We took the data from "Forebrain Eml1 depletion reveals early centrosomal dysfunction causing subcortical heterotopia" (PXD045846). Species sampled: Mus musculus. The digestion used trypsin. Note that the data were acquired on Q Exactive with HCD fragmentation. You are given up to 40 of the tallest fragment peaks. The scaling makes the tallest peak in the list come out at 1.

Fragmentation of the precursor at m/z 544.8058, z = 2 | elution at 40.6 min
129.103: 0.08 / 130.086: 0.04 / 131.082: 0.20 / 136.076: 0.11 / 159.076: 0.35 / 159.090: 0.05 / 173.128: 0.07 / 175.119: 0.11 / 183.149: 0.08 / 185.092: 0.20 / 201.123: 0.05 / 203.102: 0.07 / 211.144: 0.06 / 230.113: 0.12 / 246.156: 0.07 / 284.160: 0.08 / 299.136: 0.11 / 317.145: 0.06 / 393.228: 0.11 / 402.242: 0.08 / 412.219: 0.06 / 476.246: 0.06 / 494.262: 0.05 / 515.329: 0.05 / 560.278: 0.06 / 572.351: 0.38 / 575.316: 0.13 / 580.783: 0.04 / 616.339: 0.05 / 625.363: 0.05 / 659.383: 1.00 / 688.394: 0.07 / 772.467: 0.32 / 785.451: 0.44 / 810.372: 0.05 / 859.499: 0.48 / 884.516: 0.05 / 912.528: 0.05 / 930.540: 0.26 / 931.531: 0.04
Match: ASASVSALIGGR
Confidence in the match: 0.99
Mods: none
Molecular formula: C45H81N15O16
Calculated mass: 1087.5986 Da
Mass error: -1.4 ppm
Share of listed intensity explained: 38%
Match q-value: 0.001
Precursor neutral mass: 1087.597 Da
Cleavage: one end was not made by the enzyme
Order taken from the database: A1-S2, V5-A7, I9-G11
Matched peaks:
- a2, 131.082
- b2, 159.076
- y1, 175.119
- b3, 230.113
- b4-H2O, 299.136
- b4, 317.145
- y4, 402.242
- y5, 515.329
- y8, 772.467
- y9, 859.499
- y10-H2O, 912.528
- y10, 930.540